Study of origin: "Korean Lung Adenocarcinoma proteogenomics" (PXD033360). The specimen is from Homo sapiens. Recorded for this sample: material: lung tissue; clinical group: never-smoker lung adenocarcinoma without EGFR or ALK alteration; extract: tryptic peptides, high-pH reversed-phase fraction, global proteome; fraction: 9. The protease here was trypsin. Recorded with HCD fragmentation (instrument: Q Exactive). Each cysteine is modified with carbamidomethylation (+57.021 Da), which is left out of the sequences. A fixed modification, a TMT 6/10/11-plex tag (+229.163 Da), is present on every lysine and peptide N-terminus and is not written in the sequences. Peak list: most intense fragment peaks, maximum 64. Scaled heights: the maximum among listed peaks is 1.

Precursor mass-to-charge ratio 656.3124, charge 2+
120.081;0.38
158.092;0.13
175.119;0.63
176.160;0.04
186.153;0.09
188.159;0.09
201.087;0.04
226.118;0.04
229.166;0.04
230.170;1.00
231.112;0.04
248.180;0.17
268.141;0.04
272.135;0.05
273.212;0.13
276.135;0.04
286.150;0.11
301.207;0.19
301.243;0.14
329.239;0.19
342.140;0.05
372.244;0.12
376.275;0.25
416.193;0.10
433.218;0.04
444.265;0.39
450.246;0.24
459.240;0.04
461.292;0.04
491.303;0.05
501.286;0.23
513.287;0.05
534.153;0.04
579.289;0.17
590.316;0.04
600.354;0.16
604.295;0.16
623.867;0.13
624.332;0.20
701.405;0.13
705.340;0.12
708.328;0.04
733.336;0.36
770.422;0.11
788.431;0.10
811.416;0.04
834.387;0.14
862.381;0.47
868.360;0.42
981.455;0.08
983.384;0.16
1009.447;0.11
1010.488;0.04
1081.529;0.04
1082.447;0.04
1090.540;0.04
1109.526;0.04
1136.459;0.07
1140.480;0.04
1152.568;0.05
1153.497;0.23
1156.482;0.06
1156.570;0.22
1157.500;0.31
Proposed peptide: VDCEEFQR
Confidence: 0.99
Elemental formula: C52[13C]4H87N14[15N]O19S
Monoisotopic mass: 1310.6128 Da
Mass error: -1.9 ppm
Matched intensity: 58%
Protein match: Collagen alpha-1(XVIII) chain (COL18A1, P39060)
Residues: 593-600
Neutral mass: 1310.610 Da
Specificity: one end was not made by the enzyme
Assignments: 120.081 is imm(F) | 158.092 is y1-NH3 | 175.119 is y1 | 230.170 is whole tag | 276.135 is int. FQ | 286.150 is y2-NH3 | 301.243 is a1 | 329.239 is b1 | 433.218 is y3-NH3 | 444.265 is b2 | 450.246 is y3 | 534.153 is int. DCEE | 579.289 is y4 | 604.295 is b3 | 705.340 is a4 | 708.328 is y5 | 733.336 is b4 | 834.387 is a5 | 862.381 is b5 | 868.360 is y6 | 981.455 is a6 | 983.384 is y7 | 1009.447 is b6